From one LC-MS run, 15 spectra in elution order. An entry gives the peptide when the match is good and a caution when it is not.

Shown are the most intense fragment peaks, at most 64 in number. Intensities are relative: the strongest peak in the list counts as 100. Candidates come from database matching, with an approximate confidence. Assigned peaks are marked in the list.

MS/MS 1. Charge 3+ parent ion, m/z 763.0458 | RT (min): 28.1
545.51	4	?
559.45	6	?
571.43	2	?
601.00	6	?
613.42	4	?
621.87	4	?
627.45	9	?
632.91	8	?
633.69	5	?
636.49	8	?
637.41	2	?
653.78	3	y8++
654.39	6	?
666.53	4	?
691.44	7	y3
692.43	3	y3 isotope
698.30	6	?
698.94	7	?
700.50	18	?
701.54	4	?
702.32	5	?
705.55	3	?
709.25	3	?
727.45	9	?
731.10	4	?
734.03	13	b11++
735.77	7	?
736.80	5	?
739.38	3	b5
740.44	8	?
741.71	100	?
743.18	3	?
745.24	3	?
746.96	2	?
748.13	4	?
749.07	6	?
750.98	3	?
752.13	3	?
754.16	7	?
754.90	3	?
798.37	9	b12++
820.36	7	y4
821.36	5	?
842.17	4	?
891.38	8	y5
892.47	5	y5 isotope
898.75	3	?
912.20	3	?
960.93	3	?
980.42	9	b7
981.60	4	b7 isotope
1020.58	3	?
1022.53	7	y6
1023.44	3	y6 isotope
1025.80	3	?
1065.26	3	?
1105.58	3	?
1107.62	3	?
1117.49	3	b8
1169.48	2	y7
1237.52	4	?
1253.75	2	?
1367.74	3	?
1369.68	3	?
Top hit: (+229.16)-HSVGELQHM(+15.99)MAEC(+125.05)SK(+229.16) selected as M+1
Reliability: fairly confident

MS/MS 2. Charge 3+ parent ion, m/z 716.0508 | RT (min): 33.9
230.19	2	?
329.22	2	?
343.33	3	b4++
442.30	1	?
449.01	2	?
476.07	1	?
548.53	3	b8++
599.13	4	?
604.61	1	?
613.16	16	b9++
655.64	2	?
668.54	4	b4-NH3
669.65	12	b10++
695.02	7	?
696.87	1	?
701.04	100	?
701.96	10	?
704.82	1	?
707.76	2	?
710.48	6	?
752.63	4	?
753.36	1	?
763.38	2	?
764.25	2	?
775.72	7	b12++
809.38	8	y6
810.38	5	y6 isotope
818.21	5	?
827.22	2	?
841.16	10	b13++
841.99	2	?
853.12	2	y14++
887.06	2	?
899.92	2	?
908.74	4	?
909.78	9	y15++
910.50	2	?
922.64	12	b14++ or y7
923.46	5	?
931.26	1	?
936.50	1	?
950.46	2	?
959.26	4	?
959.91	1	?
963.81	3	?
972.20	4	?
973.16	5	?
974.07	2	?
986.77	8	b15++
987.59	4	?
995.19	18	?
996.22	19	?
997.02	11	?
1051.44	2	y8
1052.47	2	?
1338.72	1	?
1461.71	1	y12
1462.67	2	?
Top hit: (+229.16)-VLSRPNAQELPS(+27.99)MYQR
Reliability: fairly confident

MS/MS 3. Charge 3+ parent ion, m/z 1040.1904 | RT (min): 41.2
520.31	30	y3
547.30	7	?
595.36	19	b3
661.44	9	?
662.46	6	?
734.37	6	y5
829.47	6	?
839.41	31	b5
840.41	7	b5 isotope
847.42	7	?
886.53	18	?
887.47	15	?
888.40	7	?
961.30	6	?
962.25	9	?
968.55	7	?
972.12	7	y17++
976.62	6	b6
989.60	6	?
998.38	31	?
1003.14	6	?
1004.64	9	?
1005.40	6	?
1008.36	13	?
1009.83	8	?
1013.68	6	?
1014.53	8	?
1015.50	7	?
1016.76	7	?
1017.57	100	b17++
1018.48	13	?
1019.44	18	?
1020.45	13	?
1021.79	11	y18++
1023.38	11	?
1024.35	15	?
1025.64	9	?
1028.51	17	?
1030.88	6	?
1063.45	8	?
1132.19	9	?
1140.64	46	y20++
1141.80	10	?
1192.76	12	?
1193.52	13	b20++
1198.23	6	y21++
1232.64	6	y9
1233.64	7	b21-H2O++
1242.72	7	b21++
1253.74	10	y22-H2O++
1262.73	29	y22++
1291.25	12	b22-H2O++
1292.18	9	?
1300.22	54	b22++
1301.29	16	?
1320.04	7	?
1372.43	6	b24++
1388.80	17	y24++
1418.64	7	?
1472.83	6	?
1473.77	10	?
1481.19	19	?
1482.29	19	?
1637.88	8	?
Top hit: (+229.16)-LHDEDHTVVASNNGPAFTVEVDGSK(+229.16) + a sodium ion in place of a proton (+21.982 Da) (site open)
Reliability: fairly confident

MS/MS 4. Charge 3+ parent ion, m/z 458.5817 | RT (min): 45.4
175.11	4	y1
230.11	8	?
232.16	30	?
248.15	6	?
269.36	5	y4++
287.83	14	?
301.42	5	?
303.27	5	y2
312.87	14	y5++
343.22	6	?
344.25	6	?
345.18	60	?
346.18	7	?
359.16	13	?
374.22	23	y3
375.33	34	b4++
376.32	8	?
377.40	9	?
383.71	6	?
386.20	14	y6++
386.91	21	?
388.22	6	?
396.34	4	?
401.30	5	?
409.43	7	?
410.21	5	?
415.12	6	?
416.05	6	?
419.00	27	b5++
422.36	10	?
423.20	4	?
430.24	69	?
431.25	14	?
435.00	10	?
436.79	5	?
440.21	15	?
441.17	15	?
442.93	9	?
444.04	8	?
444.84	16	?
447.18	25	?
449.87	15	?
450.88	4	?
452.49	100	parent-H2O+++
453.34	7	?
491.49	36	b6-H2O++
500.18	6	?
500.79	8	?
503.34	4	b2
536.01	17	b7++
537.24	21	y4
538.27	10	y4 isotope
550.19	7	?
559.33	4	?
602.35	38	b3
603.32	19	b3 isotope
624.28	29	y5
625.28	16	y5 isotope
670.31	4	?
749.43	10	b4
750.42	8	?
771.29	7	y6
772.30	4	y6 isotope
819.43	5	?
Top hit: (+229.16)-SWVFSYAQR selected as M+1
Reliability: confident

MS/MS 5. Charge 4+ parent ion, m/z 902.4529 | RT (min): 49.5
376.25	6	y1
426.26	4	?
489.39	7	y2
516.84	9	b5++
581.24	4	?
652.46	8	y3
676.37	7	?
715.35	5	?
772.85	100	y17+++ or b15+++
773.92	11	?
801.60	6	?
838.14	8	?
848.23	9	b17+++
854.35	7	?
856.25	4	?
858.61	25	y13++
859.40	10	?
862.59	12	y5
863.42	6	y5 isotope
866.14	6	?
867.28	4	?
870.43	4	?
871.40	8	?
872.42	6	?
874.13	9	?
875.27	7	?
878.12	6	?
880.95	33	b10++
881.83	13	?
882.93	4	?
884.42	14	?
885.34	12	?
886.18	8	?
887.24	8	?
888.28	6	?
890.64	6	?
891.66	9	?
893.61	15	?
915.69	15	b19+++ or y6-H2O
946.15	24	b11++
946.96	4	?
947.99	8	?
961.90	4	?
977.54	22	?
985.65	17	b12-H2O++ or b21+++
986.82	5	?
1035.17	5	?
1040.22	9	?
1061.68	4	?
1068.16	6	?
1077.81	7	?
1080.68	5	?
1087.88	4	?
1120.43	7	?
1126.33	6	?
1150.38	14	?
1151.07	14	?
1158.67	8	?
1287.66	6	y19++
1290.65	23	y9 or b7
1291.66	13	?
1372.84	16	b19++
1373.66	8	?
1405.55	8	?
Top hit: (+229.16)-DTNK(+229.16)DEEEC(+125.05)NEPRGDPEMAPLYLK(+229.16) selected as M+1
Reliability: confident

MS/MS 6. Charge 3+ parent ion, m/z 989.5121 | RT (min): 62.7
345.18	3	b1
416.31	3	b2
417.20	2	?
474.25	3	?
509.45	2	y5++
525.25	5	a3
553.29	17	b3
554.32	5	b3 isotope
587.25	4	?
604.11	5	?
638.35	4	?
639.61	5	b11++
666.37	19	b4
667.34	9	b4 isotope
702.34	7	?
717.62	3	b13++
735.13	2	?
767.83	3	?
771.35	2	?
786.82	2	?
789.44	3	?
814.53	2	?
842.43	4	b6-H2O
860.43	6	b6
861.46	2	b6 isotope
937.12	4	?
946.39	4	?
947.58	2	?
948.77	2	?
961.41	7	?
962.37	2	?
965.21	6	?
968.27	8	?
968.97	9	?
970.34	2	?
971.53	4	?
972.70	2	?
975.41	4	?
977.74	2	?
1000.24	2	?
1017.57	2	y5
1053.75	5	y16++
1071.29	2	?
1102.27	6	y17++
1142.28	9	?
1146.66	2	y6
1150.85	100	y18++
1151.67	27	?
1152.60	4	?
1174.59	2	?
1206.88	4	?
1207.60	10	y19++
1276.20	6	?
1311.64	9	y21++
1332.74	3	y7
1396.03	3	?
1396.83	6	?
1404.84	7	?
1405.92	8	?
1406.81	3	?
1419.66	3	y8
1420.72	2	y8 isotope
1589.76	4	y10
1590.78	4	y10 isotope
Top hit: (+229.16)-DAHLPPGSMAAVGLSWEEC(+125.05)K(+229.16)QR selected as M+1
Reliability: confident

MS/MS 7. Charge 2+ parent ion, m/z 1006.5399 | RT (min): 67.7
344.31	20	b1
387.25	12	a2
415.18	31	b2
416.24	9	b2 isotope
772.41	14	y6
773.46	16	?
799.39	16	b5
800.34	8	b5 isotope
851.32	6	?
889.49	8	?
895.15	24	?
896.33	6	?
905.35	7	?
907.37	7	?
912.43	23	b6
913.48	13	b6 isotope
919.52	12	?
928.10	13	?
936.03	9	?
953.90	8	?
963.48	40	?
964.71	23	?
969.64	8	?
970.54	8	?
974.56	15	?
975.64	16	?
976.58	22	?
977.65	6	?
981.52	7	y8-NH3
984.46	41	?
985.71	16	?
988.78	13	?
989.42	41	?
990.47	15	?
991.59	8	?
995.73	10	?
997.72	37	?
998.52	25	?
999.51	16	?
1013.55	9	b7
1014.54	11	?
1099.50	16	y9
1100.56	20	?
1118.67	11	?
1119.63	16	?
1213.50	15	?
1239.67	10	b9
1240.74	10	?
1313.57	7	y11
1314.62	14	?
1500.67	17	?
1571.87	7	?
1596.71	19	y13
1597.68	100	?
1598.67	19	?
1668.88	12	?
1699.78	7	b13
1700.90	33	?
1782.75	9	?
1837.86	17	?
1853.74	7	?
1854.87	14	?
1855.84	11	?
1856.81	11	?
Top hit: (+229.16)-NAPWTLTPEFLAEHR selected as M+1
Reliability: fairly confident
Competing matches: (+229.16)-N(+0.98)APWTLTPEFLAEHR (doubtful)

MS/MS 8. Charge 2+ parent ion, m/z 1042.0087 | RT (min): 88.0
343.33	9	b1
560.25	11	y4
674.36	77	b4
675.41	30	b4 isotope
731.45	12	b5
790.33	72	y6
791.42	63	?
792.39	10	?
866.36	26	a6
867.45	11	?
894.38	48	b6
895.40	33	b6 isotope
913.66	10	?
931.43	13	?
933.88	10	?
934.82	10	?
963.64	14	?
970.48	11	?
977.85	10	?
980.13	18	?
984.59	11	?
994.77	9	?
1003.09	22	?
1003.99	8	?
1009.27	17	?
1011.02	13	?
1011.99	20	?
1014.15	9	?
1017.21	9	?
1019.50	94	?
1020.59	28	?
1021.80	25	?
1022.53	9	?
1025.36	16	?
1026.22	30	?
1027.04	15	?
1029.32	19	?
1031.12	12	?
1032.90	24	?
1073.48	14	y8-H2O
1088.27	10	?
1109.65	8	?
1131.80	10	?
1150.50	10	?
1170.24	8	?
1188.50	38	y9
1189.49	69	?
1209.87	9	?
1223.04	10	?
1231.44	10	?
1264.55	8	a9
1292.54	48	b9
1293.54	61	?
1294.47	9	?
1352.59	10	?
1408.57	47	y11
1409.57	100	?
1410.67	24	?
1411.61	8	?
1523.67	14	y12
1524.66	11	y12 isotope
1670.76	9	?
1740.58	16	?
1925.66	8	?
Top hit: (+229.16)-ISEDGYPWDMVFHTR selected as M+1
Reliability: confident

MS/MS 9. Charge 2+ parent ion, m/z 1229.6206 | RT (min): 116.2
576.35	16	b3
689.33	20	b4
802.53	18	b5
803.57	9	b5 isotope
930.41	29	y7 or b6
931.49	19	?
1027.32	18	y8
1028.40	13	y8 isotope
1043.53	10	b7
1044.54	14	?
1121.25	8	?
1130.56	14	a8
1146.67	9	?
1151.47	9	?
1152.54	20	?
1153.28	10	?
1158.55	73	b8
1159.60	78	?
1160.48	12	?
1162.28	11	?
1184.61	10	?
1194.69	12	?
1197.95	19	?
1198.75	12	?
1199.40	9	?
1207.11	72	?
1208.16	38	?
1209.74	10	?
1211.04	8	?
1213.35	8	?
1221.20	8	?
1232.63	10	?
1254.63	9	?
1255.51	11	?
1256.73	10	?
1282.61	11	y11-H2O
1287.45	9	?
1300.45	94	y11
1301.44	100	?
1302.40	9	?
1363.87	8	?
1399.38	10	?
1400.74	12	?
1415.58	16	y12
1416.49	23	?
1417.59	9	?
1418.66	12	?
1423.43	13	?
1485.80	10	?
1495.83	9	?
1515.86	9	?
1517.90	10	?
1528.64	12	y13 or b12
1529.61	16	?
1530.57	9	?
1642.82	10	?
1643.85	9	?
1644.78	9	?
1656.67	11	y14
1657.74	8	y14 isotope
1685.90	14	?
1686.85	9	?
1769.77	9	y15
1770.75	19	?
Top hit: (+229.16)-TNMLLQLDGST(+27.99)PIC(+125.05)EDIGR
Reliability: tentative
Competing matches: (+229.16)-TNMLLQLDGS(+27.99)TPIC(+125.05)EDIGR (doubtful)

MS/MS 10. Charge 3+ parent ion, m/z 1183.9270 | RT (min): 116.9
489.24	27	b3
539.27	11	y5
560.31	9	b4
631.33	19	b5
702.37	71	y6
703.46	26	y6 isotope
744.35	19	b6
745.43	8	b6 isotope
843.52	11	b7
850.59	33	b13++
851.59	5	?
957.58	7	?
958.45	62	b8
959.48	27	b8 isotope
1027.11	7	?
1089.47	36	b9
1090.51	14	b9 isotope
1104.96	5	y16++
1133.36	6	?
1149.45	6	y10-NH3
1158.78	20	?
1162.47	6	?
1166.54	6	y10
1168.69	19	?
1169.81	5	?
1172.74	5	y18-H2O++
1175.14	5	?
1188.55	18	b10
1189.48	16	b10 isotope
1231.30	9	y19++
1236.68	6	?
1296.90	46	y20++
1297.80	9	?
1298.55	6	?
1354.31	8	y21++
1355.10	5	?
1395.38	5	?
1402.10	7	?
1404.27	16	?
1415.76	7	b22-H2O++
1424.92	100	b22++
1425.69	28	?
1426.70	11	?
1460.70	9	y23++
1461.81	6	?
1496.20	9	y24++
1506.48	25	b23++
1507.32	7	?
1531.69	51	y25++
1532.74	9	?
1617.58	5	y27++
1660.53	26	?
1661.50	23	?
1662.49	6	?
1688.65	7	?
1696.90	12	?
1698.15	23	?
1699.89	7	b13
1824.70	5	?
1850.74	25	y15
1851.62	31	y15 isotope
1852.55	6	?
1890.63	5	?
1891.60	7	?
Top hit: (+229.16)-SGDAAIVDMVPGK(+229.16)PMC(+125.05)VESFS(+27.99)DYPPLGR
Reliability: tentative
Competing matches: (+229.16)-SGDAAIVDMVPGK(+229.16)PMC(+125.05)VES(+27.99)FSDYPPLGR (tentative)

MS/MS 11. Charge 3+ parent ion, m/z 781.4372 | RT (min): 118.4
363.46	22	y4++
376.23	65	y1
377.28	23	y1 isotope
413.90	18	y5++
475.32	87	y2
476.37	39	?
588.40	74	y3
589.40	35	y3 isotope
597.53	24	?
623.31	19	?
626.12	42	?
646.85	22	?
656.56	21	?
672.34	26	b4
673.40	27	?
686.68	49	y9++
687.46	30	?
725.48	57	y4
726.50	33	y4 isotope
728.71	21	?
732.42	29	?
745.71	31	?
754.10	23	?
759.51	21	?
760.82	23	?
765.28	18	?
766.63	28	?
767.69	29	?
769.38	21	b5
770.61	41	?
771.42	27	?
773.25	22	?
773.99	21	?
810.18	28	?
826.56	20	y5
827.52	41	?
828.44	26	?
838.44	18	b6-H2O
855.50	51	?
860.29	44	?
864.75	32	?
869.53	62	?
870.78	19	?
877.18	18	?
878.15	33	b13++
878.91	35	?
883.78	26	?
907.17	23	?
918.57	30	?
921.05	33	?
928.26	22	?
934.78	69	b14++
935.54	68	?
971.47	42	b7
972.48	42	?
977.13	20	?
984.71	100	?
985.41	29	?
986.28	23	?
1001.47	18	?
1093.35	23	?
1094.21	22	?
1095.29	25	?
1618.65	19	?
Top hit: (+229.16)-LS(+27.99)TLPSDFC(+125.05)GLTHLVK(+229.16)
Reliability: tentative
Competing matches: (+229.16)-LST(+27.99)LPSDFC(+125.05)GLTHLVK(+229.16) (doubtful)

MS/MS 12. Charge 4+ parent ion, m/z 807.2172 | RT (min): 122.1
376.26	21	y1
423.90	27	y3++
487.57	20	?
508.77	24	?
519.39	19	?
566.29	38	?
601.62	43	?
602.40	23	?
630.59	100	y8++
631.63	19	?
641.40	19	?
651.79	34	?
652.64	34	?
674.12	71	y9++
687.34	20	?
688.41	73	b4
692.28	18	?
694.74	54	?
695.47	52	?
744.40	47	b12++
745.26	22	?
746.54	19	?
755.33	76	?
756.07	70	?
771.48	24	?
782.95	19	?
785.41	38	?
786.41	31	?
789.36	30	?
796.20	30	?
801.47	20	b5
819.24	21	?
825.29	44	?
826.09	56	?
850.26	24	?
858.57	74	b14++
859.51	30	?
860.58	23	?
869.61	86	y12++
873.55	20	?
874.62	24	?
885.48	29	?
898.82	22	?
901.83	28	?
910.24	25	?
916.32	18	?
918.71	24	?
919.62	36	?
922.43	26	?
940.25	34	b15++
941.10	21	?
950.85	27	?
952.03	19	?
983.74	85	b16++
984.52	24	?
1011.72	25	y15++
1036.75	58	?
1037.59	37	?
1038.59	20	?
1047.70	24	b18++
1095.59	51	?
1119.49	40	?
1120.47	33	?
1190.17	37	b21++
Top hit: (+229.16)-IITMLPSSMNAVEVYSGAN(+0.98)GILK(+229.16)K(+229.16) selected as M+1
Reliability: fairly confident

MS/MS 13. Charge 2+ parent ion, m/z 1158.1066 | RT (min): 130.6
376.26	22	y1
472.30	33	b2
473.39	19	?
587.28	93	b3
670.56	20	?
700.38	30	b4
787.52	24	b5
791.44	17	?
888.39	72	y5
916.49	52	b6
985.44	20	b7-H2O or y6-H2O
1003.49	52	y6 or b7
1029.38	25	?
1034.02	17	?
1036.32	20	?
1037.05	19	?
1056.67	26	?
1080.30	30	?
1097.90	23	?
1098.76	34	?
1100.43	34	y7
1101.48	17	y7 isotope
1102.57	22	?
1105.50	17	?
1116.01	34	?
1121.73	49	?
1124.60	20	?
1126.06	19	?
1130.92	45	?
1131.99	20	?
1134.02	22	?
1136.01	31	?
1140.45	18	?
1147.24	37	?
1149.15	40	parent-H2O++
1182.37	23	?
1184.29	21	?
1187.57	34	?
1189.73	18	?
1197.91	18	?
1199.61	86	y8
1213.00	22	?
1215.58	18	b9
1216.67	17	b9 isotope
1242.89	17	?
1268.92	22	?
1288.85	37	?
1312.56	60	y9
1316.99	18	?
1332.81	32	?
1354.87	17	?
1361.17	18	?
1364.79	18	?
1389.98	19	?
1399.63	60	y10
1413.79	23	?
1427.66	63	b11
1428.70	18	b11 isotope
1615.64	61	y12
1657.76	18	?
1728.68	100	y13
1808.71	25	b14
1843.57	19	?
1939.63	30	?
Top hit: (+229.16)-LEDLSESIVN(-17.03)DFAYMK(+229.16)
Reliability: leaning

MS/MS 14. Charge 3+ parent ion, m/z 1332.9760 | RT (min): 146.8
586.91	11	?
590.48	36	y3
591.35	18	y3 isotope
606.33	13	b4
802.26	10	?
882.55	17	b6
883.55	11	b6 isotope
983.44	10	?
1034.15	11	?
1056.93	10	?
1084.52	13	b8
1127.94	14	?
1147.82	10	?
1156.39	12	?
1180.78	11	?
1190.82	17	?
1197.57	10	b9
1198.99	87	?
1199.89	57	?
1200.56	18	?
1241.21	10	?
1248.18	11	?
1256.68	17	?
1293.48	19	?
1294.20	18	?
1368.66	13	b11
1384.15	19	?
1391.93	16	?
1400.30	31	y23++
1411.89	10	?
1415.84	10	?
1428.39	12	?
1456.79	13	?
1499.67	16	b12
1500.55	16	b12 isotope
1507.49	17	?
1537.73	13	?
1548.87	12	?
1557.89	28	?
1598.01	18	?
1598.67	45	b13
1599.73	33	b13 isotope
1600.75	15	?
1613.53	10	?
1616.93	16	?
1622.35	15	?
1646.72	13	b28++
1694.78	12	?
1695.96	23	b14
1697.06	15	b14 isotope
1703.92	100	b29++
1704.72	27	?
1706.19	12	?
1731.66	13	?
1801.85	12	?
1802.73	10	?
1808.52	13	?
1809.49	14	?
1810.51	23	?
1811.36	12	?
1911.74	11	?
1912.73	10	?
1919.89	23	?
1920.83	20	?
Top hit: (+229.16)-FSAAFETTLGNMVPSFCNDADDIDCRLEDLTK(+229.16)
Reliability: confident

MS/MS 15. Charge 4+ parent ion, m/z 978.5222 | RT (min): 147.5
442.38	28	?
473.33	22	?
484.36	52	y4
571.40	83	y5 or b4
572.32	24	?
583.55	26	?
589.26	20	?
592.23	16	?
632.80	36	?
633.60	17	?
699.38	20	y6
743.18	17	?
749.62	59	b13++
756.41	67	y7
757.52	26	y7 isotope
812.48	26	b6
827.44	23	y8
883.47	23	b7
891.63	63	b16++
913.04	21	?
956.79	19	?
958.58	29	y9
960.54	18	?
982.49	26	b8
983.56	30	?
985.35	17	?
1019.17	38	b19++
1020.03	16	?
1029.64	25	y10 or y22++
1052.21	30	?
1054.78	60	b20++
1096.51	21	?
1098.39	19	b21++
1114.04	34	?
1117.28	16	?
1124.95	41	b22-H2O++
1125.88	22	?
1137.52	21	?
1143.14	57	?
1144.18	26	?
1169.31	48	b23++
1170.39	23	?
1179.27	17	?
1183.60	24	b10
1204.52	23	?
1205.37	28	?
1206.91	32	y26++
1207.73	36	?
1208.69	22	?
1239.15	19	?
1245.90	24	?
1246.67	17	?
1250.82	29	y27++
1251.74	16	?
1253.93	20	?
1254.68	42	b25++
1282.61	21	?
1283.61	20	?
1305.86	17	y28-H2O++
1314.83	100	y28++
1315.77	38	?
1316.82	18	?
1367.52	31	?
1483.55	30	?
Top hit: (+229.16)-AQAALQAVNSVQSGNLALAASAAAVDAGMAMAGQSPVLR selected as M+1
Reliability: fairly confident

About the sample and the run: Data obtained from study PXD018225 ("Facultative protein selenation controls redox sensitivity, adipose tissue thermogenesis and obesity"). Organism(s): Mus musculus. The protein sample was treated with trypsin for digestion. Instrument: LTQ Orbitrap Velos (fragmentation by CID). Low-resolution MS/MS; allow 0.5 m/z on fragment masses.